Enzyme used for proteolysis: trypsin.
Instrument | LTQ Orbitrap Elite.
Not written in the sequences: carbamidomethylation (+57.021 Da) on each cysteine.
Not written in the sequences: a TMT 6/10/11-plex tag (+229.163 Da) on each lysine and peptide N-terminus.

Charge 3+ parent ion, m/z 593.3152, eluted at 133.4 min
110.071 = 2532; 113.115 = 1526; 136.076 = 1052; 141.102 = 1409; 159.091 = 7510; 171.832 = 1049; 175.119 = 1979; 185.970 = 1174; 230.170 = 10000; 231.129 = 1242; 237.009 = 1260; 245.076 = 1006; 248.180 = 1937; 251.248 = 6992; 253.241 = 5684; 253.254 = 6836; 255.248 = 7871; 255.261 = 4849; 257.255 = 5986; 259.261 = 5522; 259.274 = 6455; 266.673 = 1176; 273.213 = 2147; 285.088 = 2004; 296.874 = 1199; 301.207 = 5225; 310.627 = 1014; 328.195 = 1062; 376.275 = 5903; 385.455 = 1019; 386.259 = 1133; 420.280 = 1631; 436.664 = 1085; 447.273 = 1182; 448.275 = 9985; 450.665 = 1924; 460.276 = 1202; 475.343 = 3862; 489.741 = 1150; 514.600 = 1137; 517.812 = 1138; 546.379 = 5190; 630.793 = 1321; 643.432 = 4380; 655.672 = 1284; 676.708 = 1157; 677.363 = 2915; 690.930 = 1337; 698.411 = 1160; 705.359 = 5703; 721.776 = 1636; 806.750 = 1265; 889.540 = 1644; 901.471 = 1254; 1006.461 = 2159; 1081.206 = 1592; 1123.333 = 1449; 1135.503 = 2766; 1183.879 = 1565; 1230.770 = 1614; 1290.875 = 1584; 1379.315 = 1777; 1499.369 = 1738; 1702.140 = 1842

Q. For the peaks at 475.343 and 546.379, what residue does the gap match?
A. Gap: 71.036 | Match: alanine (A) | Residue mass: 71.037

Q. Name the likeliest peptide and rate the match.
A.
* AFPCWDEPAVK - near certain, 99%

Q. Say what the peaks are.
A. 230.17 (whole tag), 448.28 (b2), 159.09 (imm(W)), 376.28 (y1), 705.36 (b4), 301.21 (b1), 546.38 (y3), 643.43 (y4), 475.34 (y2), 677.36 (a4), 1135.50 (b7), 1006.46 (b6), 273.21 (a1), 420.28 (a2)

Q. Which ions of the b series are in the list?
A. b1, b2, b4, b6 and b7.

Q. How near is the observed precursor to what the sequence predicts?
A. Taking 593.3164 as the calculated m/z, the error equals -2.1 ppm.

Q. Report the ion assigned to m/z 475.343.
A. The identity of the m/z 475.343 peak is y2: the last 2 residues (VK), charge 1+.